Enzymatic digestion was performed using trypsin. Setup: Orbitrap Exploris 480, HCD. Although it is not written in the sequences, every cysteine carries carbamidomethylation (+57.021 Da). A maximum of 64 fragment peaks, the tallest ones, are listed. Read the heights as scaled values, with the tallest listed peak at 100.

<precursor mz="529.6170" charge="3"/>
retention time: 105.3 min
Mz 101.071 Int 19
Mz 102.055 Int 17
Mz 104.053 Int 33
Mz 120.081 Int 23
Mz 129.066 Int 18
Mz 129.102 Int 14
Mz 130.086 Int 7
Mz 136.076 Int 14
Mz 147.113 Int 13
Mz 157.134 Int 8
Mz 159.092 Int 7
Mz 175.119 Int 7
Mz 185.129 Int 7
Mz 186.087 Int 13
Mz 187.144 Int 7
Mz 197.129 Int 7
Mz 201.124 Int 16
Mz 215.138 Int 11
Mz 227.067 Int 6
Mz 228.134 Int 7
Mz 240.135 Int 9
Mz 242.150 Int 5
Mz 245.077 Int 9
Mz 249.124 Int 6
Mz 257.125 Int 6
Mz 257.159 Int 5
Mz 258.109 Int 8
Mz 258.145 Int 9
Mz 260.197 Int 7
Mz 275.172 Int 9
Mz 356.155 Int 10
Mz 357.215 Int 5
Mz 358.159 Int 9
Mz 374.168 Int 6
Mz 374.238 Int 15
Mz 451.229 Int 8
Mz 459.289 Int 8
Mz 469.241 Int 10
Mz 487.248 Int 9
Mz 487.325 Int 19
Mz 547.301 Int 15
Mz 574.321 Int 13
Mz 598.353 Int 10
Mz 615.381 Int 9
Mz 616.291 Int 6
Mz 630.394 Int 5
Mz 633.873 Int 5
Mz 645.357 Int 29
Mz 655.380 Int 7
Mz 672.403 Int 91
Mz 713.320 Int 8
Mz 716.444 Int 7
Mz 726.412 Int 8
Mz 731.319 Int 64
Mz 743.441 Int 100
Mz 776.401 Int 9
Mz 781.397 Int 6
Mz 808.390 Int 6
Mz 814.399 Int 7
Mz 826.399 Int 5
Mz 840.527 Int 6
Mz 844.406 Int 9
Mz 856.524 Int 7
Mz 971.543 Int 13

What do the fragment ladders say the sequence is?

The precursor at m/z 529.6170, charge 3+, has a neutral mass of 1585.829 Da.

y ions in order from the C-terminus, measured from water plus a proton (19.018):
y1 147.113: +128.095 = K
y2 260.197: +113.084 = L/I
y3 374.238: +114.041 = N
y4 487.325: +113.087 = L/I
y5 615.381: +128.056 = Q
y6 672.403: +57.022 = G
y7 743.441: +71.038 = A
y8 856.524: +113.083 = L/I
y9 971.543: +115.019 = D
MH+ exceeds the last y ion by 615.29, corresponding to a gap, left open

For the b series, read from the N-terminus and start from a proton (1.007):
b 129.066: +128.059 = a gap consistent with Q, or A + G
b 186.087: +57.021 = G
b 374.168: +188.081 = a gap consistent with G + M, or S + T
b 487.248: +113.080 = L/I
b 616.291: +129.043 = E
b 731.319: +115.028 = D
b 844.406: +113.087 = L/I

Together the steps give [gap 128.059]G[gap 188.081]LEDLAGQLNLK, with each open stretch written as its mass. L = Leu or Ile.

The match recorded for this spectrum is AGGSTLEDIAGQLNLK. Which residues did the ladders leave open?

AG weighs 128.059, for the gap of 128.059.
ST weighs 188.080, for the gap of 188.081.
Peptide mass: 1585.831 Da (calculated).

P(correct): 0.99
Interpreted peaks:
147.113 → y1
260.197 → y2
374.238 → y3
487.325 → y4
615.381 → y5
672.403 → y6
743.441 → y7
856.524 → y8
971.543 → y9
129.066 → b2
186.087 → b3
374.168 → b5
487.248 → b6
616.291 → b7
731.319 → b8
844.406 → b9
129.102 → y1-H2O
130.086 → y1-NH3
357.215 → y3-NH3
598.353 → y5-NH3
655.380 → y6-NH3
726.412 → y7-NH3
356.155 → b5-H2O
469.241 → b6-H2O
826.399 → b9-H2O
101.071 → a2
157.134 → int(IA-CO)
185.129 → int(IA)
187.144 → int(TL-CO)
197.129 → int(TL-H2O)
215.138 → int(TL)
227.067 → int(ED-H2O)
228.134 → int(LN)
242.150 → int(QL)
245.077 → int(ED)
257.125 → int(AGQ)
358.159 → int(LED)
102.055 → E immonium
Likely co-fragmented peptide: EKVIDREIVLAAMADAIQK (4+, m/z 529.05): b2 258.145, y2 275.172, y4 459.289, y5 574.321, y6 645.357, y7 776.401